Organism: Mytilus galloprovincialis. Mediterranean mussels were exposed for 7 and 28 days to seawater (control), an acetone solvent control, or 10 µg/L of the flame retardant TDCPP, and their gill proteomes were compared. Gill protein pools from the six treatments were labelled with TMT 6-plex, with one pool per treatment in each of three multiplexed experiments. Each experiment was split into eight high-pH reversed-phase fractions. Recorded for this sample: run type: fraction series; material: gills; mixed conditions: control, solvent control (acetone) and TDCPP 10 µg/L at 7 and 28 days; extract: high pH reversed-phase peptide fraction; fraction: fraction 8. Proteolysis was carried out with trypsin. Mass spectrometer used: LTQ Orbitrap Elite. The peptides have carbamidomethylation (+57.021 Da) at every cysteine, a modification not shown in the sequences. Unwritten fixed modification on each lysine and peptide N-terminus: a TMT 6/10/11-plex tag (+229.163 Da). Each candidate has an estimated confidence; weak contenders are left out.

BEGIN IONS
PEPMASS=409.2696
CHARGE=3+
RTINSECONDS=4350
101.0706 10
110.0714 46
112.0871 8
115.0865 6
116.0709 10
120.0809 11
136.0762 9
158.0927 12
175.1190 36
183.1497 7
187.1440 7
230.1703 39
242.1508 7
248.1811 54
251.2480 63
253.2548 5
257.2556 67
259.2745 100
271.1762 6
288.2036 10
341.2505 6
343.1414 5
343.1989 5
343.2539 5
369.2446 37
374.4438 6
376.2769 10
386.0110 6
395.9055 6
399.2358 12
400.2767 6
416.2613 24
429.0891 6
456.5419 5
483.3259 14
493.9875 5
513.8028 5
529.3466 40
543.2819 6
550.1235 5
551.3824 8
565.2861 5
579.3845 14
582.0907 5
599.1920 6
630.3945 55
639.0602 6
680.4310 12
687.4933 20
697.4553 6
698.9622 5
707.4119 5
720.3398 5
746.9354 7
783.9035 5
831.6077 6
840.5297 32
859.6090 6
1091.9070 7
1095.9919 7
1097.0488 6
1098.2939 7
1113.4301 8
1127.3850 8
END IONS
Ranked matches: {"RPITIQIR": "firm"}
Elemental formula: C52[13C]4H101N16[15N]O13; Intensity explained: 34%; Bond coverage: 7 of 7; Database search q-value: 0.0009; Protein match: cellulase (MGAL_10B058072, A0A8B6CAT4); Protein's organism: Mytilus galloprovincialis
Fragment matches: {"175.1190": "y1", "288.2036": "y2", "416.2613": "y3", "529.3466": "y4", "630.3945": "y5", "840.5297": "y7", "483.3259": "b2", "697.4553": "b4", "158.0927": "y1-NH3", "271.1762": "y2-NH3", "399.2358": "y3-NH3", "579.3845": "b3-NH3", "680.4310": "b4-NH3", "343.1989": "int(TIQ)", "101.0706": "immonium Q", "112.0871": "immonium R-NH3", "230.1703": "whole tag"}